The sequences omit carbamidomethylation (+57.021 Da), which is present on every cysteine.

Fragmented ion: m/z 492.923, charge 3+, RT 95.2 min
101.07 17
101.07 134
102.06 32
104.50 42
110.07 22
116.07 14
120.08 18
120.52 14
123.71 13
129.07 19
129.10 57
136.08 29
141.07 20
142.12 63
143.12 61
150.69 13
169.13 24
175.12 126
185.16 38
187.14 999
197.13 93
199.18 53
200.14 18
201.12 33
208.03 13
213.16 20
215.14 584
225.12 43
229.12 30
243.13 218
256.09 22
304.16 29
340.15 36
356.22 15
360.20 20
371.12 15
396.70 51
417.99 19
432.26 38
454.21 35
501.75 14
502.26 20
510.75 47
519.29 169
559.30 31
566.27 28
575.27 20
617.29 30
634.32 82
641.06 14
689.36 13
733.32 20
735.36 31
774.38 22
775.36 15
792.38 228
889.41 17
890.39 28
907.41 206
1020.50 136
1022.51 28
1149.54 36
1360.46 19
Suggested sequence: TLIELDGTDSKER (high)
Monoisotopic mass: 1475.7468 Da
Bond coverage: 11 of 12
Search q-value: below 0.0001
Residues whose order the peaks leave open: T1-L2
Peaks accounted for: y1 = 175.12, y2 = 304.16, y3 = 432.26, y4 = 519.29, y5 = 634.32, y6 = 735.36, y7 = 792.38, y7^2 = 396.70, y8 = 907.41, y8^2 = 454.21, y9 = 1020.50, y9^2 = 510.75, y10 = 1149.54, y10^2 = 575.27, b2 = 215.14, y4-17 = 502.26, y5-17 = 617.29, y7-18 = 774.38, y7-17 = 775.36, y8-17 = 890.39, y9-18^2 = 501.75, y10-18^2 = 566.27, b2-18 = 197.13, a2 = 187.14, int(LD-28) = 201.12, int(IE-18) = 225.12, int(LD) = 229.12, int(IE) = 243.13, int(LIE) = 356.22, imm(E) = 102.06

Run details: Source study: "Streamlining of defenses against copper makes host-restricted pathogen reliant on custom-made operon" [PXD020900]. Source organism: Bordetella bronchiseptica. The sample: material: cells; medium: Stainer-Scholte medium. Protease: trypsin. Instrument of acquisition: Q Exactive.